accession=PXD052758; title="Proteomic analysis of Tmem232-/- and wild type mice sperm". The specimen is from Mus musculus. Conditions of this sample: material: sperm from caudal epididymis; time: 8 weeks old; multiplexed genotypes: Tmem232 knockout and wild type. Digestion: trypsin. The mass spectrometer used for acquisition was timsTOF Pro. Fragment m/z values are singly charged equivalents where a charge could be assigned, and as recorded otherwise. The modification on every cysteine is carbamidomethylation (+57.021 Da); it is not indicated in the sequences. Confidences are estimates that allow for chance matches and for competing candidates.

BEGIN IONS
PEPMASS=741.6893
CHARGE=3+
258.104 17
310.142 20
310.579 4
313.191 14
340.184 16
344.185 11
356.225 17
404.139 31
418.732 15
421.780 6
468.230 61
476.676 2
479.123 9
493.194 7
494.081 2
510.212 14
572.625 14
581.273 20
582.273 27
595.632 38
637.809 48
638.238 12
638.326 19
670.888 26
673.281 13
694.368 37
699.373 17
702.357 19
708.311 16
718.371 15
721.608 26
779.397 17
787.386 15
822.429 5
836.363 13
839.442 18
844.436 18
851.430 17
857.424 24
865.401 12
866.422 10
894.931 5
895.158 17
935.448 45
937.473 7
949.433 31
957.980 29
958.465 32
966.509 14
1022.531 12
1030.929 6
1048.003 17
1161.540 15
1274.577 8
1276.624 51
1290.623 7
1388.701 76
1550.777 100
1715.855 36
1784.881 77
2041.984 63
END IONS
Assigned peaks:
310.142  y2 +QY
510.212  y4 +AE
673.281  y5 +Y
836.363  y6 +Y
949.433  y7 +L
935.448  b7
468.230  b7 2+
1161.540  b9 +PE
581.273  b9 2+
637.809  b10 2+ +L
694.368  b11 2+ +L
1550.777  b12 +Y
857.424  b13 2+ +Y
1784.881  b14 +A
2041.984  b16 +EQ
493.194  y4-NH3
340.184  internal-PEL
779.397  internal-PELLYY
Best candidate: RHPYFYAPELLYYAEQY (99%)
Explained intensity: 45%
Cleavages seen: 9 of 16
Source protein: Albumin (Alb, P07724)
Position in protein: 169-185
Protein's organism: Mus musculus
Precursor neutral mass: 2222.046 Da
Cleavage: one end was not made by the enzyme